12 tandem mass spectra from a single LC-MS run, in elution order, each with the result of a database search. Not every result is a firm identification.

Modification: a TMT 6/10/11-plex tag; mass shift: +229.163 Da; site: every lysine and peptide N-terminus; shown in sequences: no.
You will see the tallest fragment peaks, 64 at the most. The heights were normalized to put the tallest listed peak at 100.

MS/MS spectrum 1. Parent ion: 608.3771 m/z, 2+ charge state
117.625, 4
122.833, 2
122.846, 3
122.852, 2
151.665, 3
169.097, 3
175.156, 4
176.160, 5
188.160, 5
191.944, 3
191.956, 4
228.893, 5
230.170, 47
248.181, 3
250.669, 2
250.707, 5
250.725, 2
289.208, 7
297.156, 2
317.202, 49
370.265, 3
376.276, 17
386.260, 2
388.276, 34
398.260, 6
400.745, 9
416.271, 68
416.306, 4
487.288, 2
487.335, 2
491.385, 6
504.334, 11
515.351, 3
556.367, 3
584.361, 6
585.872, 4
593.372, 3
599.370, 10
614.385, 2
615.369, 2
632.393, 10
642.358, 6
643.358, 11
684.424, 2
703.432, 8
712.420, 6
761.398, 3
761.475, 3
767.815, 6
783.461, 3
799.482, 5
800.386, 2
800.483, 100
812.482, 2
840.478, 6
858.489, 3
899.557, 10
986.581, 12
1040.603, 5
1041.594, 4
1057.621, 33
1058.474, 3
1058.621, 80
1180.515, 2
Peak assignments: 376.276 (y1 +K); 504.334 (y2 +Q); 632.393 (y3 +Q); 703.432 (y4 +A); 800.483 (y5 +P); 400.745 (y5++); 899.557 (y6 +V); 317.202 (b1 +S); 416.271 (b2 +V); 584.361 (b4 +PA); 712.420 (b5 +Q); 840.478 (b6 +Q); 614.385 (y3-H2O); 615.369 (y3-NH3); 783.461 (y5-NH3); 398.260 (b2-H2O); 289.208 (a1); 388.276 (a2); 556.367 (a4); 684.424 (a5); 812.482 (a6); 599.370 (precursor-H2O++); 169.097 (PA internal); 297.156 (PAQ internal); 230.170 (intact tag)
Putative peptide: SVPAQQK
ID confidence: 0.99
Mods: only the fixed ones
Bonds covered: 6 of 6
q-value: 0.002
Peptide ends: one end was not made by the enzyme

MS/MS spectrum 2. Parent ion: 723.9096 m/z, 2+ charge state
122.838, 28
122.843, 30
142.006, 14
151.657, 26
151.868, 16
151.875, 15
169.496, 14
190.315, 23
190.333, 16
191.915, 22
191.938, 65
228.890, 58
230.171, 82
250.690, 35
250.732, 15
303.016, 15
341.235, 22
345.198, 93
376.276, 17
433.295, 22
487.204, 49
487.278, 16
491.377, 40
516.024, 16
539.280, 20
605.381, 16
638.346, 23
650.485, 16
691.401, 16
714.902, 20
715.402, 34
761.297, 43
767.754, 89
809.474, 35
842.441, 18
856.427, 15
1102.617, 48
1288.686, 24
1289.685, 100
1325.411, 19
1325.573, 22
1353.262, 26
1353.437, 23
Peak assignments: 376.276 (y1 +K); 433.295 (y2 +G); 605.381 (y4 +AT); 809.474 (y6 +GF); 1102.617 (y9 +GHV); 345.198 (b1 +N[+0.9840]); 539.280 (b3 +GH); 638.346 (b4 +V); 842.441 (b6 +GF); 714.902 (precursor-H2O++); 715.402 (precursor-NH3++); 230.171 (intact tag)
Putative peptide: N[+0.9840]GHVGFATGK
ID confidence: 0.99
Mods: deamidation on N1
Bonds covered: 6 of 9
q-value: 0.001

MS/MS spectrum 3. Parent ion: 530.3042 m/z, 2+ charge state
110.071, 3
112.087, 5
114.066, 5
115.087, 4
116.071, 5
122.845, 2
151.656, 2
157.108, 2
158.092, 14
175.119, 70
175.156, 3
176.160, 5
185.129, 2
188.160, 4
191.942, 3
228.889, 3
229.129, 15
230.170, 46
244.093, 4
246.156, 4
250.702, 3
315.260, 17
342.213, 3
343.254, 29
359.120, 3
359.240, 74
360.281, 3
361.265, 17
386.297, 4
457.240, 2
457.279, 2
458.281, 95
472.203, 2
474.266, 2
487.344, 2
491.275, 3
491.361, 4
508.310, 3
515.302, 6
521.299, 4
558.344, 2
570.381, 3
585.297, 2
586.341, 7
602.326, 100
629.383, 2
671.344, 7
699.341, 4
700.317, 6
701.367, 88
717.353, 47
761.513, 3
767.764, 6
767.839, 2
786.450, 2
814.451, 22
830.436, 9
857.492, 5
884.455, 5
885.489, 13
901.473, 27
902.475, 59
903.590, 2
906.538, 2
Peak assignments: 175.119 (y1 +R); 246.156 (y2 +A); 359.240 (y3 +I); 474.266 (y4 +D); 602.326 (y6 +GA); 717.353 (y7 +N[+0.9840]); 343.254 (b1 +L); 458.281 (b2 +N[+0.9840]); 515.302 (b3 +G); 586.341 (b4 +A); 701.367 (b5 +D); 814.451 (b6 +I); 885.489 (b7 +A); 157.108 (y1-H2O); 158.092 (y1-NH3); 229.129 (y2-NH3); 342.213 (y3-NH3); 457.240 (y4-NH3); 585.297 (y6-NH3); 699.341 (y7-H2O); 315.260 (a1); 558.344 (a4); 857.492 (a7); 521.299 (precursor-H2O++); 185.129 (IA internal); 244.093 (N[+0.9840]GA internal); 359.120 (N[+0.9840]GAD internal); 112.087 (imm. R-NH3); 230.170 (intact tag)
Putative peptide: LN[+0.9840]GADIAR
ID confidence: 0.99
Mods: deamidation on N2
Bonds covered: 7 of 7
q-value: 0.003

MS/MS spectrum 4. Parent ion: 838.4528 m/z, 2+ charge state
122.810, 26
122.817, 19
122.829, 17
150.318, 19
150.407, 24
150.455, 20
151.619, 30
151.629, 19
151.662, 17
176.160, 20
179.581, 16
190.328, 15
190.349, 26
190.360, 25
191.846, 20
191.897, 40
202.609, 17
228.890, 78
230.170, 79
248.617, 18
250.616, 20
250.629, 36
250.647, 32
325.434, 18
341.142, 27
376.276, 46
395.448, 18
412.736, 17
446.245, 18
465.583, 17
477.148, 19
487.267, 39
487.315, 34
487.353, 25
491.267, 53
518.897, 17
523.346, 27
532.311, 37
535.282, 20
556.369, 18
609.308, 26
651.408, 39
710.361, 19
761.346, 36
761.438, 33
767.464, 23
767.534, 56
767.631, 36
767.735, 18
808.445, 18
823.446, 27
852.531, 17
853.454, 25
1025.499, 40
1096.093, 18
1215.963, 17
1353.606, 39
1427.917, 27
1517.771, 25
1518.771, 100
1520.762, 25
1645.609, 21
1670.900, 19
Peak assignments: 376.276 (y1 +K); 523.346 (y2 +F); 651.408 (y4 +GA); 853.454 (y6 +SN[+0.9840]); 446.245 (b2 +SE); 609.308 (b3 +Y); 710.361 (b4 +T); 823.446 (b5 +L); 1025.499 (b7 +SN[+0.9840]); 230.170 (intact tag)
Putative peptide: SEYTLSN[+0.9840]GAFK
ID confidence: 0.75
Runners-up: other, 0.25

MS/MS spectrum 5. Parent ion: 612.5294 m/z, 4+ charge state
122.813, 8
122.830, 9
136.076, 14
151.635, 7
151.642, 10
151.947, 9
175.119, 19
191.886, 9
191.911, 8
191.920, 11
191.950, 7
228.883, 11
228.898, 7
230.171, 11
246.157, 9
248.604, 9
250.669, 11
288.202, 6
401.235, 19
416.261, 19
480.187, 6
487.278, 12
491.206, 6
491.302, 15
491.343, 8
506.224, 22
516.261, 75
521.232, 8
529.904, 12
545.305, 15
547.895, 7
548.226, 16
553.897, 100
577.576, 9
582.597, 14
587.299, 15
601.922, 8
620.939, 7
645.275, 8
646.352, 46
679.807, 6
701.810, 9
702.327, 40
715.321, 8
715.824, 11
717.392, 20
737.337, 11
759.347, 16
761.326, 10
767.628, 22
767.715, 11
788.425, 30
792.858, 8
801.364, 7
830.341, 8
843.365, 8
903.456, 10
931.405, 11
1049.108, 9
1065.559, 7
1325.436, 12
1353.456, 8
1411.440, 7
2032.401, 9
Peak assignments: 175.119 (y1 +R); 288.202 (y2 +L); 416.261 (y3 +Q); 545.305 (y4 +E); 646.352 (y5 +T); 717.392 (y6 +A); 788.425 (y7 +A); 645.275 (y11++); 737.337 (y13++ +AL); 801.364 (y14++ +Q); 401.235 (b2 +GN); 516.261 (b3 +D); 587.299 (b4 +A); 702.327 (b5 +D); 759.347 (b6 +G); 792.858 (y14-NH3++); 136.076 (imm. Y); 230.171 (intact tag)
Putative peptide: GNDADGSQALANYDAATEQLR, carrying a calcium ion in place of two protons (+37.947 Da) at an undetermined site
ID confidence: 0.90

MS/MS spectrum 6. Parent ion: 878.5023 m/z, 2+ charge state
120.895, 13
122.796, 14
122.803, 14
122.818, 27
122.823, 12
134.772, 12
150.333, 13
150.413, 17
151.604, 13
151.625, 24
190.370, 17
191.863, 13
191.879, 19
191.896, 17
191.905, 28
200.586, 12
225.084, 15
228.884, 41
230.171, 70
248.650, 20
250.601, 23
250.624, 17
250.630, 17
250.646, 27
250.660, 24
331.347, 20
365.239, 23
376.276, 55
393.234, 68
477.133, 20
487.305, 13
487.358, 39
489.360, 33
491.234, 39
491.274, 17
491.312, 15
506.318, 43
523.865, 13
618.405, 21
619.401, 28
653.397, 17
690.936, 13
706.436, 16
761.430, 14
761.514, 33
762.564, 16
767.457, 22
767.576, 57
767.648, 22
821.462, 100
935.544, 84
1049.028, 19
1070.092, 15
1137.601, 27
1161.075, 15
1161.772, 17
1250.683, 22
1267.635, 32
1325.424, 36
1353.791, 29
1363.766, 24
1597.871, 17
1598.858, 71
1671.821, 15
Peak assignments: 376.276 (y1 +K); 489.360 (y2 +L); 618.405 (y3 +E); 935.544 (y6 +GPY); 1137.601 (y8 +SN[+0.9840]); 1250.683 (y9 +L); 1363.766 (y10 +L); 393.234 (b1 +Y); 506.318 (b2 +L); 619.401 (b3 +L); 706.436 (b4 +S); 821.462 (b5 +N[+0.9840]); 1267.635 (b9); 365.239 (a1); 230.171 (intact tag)
Putative peptide: YLLSN[+0.9840]GPYELK
ID confidence: 0.99
Mods: deamidation on N5
Bonds covered: 8 of 10
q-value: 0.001

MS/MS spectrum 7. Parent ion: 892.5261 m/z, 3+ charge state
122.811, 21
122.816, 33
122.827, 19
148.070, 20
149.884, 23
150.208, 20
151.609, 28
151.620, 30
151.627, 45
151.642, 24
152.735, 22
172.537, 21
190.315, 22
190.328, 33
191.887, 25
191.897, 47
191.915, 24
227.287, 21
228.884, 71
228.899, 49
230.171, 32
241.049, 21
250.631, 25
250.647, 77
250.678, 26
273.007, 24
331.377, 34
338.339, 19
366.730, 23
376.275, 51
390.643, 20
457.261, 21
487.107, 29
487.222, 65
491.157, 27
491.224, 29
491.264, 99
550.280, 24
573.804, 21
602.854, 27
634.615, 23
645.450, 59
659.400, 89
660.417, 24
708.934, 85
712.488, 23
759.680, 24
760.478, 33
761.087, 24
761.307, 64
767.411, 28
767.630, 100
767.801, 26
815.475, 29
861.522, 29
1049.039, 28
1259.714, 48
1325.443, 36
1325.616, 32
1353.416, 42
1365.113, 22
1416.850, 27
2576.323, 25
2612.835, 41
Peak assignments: 376.275 (y1 +K); 645.450 (y4 +GIV); 760.478 (y5 +N[+0.9840]); 861.522 (y6 +T); 1259.714 (y10); 602.854 (b7++); 659.400 (b8++ +L); 1416.850 (b9 +V); 708.934 (b9++); 230.171 (intact tag)
Putative peptide: GFIDKGQLVPDSVTN[+0.9840]GIVK
ID confidence: 0.90
Mods: deamidation on N15
Bonds covered: 7 of 18
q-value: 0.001

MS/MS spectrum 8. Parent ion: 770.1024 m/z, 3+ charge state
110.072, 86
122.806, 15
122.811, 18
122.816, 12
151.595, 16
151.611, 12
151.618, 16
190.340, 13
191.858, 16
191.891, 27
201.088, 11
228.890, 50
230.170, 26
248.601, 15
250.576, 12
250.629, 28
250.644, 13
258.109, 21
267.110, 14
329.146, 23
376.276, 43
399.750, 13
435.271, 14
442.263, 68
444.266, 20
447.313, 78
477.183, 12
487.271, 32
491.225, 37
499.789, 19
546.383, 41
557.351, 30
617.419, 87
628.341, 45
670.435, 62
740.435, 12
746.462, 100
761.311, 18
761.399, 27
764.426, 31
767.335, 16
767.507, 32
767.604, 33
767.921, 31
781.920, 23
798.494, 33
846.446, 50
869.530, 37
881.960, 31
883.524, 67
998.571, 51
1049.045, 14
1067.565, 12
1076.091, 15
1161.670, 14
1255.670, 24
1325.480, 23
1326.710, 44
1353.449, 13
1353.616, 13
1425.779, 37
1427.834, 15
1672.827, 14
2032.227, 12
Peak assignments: 376.276 (y1 +K); 447.313 (y2 +A); 546.383 (y3 +V); 617.419 (y4 +A); 746.462 (y5 +E); 883.524 (y6 +H); 442.263 (y6++); 444.266 (b2 +VD); 557.351 (b3 +L); 670.435 (b4 +I); 798.494 (b5 +Q); 869.530 (b6 +A); 998.571 (b7 +E); 1255.670 (b9 +QQ[+0.9840]); 1326.710 (b10 +A); 1425.779 (b11 +V); 781.920 (b12++ +H); 846.446 (b13++ +E); 881.960 (b14++ +A); 764.426 (precursor-NH3+++); 201.088 (AE internal); 258.109 (EQ internal); 267.110 (HE internal); 329.146 (QAE internal); 110.072 (imm. H); 230.170 (intact tag)
Putative peptide: VDLIQAEQQ[+0.9840]AVHEAVAK
ID confidence: 0.75
Runners-up: VDLIQAEQ[+0.9840]QAVHEAVAK, 0.20

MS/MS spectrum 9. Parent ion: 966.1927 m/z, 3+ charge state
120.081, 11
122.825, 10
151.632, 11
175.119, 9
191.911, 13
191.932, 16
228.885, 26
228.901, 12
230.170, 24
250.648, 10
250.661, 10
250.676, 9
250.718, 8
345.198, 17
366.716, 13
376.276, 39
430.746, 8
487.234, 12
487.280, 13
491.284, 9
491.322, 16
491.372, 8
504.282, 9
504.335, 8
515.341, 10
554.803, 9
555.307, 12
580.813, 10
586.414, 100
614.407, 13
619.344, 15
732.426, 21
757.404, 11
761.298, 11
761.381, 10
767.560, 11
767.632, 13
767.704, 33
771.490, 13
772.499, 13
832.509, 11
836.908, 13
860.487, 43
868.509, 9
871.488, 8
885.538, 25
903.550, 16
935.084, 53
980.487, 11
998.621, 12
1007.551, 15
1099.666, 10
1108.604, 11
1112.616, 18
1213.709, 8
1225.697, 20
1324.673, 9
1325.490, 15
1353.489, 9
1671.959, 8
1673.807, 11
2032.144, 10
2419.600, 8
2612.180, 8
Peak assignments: 376.276 (y1 +K); 586.414 (y3 +PL); 771.490 (y5 +GQ); 885.538 (y6 +N); 998.621 (y7 +I); 1099.666 (y8 +T); 1213.709 (y9 +N); 619.344 (b4); 732.426 (b5 +L); 860.487 (b6 +Q); 1007.551 (b7 +F); 1108.604 (b8 +T); 1324.673 (b10 +SE); 868.509 (y6-NH3); 120.081 (imm. F); 230.170 (intact tag); 772.499 (y5 iso1)
Putative peptide: NAGFLQFTSEASSINTINGQPLK at M+1
ID confidence: 0.98
Mods: only the fixed ones
Bonds covered: 13 of 22
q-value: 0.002

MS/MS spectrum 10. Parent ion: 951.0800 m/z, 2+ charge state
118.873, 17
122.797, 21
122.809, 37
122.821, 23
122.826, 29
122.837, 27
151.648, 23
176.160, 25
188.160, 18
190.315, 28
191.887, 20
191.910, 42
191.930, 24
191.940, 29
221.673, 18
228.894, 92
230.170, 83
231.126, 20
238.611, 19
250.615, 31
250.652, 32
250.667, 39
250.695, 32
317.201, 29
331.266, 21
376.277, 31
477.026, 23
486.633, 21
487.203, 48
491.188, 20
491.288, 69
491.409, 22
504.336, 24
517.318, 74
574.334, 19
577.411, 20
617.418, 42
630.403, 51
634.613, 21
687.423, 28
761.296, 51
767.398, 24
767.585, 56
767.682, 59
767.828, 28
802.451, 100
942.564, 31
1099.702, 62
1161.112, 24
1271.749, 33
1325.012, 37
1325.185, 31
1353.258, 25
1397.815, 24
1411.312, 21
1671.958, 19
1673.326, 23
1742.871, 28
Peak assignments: 376.277 (y1 +K); 504.336 (y2 +Q); 617.418 (y3 +L); 1099.702 (y8); 1271.749 (y10 +GN[+0.9840]); 317.201 (b1 +S); 517.318 (b3 +TV); 630.403 (b4 +I); 687.423 (b5 +G); 802.451 (b6 +N[+0.9840]); 1397.815 (b12); 942.564 (precursor-NH3++); 230.170 (intact tag)
Putative peptide: STVIGN[+0.9840]ALANILQK
ID confidence: 0.99
Mods: deamidation on N6
Bonds covered: 8 of 13
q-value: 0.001

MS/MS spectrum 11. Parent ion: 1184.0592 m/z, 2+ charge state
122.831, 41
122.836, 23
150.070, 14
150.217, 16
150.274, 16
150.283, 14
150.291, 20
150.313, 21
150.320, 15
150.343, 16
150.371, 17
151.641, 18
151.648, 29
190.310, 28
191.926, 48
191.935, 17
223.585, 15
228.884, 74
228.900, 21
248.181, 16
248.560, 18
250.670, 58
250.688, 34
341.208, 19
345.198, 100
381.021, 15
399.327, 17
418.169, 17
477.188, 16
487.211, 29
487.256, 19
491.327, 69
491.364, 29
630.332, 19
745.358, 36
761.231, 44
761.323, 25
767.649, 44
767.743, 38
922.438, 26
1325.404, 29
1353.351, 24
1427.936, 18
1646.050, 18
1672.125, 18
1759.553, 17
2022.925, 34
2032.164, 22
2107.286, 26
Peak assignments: 922.438 (y7); 2022.925 (y17); 345.198 (b1 +N[+0.9840]); 630.332 (b4 +GLD); 745.358 (b5 +D)
Putative peptide: N[+0.9840]GLDDINNLMDTFQENQR
ID confidence: 0.60
Runners-up: other, 0.40

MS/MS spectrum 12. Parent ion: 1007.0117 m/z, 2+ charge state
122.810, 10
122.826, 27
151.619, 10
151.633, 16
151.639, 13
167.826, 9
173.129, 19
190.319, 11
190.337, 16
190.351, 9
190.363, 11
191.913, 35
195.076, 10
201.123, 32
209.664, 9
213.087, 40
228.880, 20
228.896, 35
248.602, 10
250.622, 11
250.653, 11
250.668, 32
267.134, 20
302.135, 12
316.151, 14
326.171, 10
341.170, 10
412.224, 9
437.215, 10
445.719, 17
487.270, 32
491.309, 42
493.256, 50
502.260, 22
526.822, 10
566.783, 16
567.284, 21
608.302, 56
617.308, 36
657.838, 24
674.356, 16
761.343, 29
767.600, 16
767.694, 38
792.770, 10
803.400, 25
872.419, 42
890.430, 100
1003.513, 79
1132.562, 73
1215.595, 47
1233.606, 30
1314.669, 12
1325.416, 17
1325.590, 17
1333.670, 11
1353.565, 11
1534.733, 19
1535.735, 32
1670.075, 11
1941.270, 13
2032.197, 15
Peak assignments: 267.134 (y2 +TF); 674.356 (b4); 803.400 (b5 +E); 890.430 (b6 +S); 1003.513 (b7 +I); 1132.562 (b8 +E); 1233.606 (b9 +T); 1534.733 (b12 +VSD); 872.419 (b6-H2O); 1215.595 (b9-H2O); 1314.669 (b10-H2O); 302.135 (VSD internal); 316.151 (SDL internal); 1535.735 (b12 iso1)
Putative peptide: IDTDESIETVSDLVTF
ID confidence: 0.99
Mods: only the fixed ones
Bonds covered: 8 of 15
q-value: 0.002
Peptide ends: one end was not made by the enzyme

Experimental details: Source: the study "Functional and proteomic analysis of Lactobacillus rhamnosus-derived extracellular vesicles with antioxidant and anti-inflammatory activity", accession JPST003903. The sample was prepared from Lacticaseibacillus rhamnosus. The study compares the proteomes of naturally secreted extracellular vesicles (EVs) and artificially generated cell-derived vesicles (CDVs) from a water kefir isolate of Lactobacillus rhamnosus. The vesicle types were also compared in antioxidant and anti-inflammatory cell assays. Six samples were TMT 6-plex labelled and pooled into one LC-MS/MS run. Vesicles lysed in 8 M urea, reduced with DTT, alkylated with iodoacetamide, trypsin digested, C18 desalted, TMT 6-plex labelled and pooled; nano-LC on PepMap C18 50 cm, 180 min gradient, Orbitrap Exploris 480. The digest was prepared with trypsin. Ion dissociation was performed by HCD.